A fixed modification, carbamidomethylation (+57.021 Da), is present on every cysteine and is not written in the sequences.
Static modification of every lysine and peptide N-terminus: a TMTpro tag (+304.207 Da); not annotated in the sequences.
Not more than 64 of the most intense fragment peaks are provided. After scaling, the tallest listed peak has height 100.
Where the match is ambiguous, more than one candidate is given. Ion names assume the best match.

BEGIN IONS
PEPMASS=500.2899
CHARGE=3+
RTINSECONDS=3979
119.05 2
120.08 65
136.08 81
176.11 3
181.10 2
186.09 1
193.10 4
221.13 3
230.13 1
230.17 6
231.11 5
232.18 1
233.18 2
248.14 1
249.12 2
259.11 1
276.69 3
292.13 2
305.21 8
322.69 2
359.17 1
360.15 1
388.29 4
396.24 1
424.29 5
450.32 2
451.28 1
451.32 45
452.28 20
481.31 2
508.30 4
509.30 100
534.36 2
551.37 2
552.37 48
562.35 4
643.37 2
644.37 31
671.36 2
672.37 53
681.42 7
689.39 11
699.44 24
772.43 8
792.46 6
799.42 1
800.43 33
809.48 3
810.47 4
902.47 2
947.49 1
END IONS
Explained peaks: 451.32 y1 +K; 552.37 y2 +T; 276.69 y2²⁺; 699.44 y3 +F; 452.28 b1 +F; 509.30 b2 +G; 672.37 b3 +Y; 800.43 b4 +Q; 947.49 b5 +F; 534.36 y2-H2O; 681.42 y3-H2O; 809.48 y4-H2O; 810.47 y4-NH3; 424.29 a1; 481.31 a2; 644.37 a3; 772.43 a4; 221.13 internal FT-CO; 231.11 internal FT-H2O; 249.12 internal FT; 292.13 internal YQ; 120.08 imm. F; 136.08 imm. Y; 305.21 whole tag
Candidate: FGYQFTK
How sure: near certain, 99%
PTMs: only the fixed ones
Elemental formula: C60[13C]14H109N11[15N]4O17
Calculated monoisotopic mass: 1497.8477 Da
Precursor error: +0.1 ppm
Bonds covered: 6 of 6
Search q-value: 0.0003
Source protein: Tropomodulin-2 (Tmod2, P70566)
Position in protein: 317-323
Species: Rattus norvegicus
Neutral mass: 1497.848 Da
Order not fixed by the main ion series: none

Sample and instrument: The sample originates from Rattus norvegicus. Sample details: material: hippocampus; time: young adult (8 weeks old at start); tmt mix: ethanol gavage and water gavage rats; fraction: 19. Digested with trypsin. The spectra were recorded on Q Exactive HF.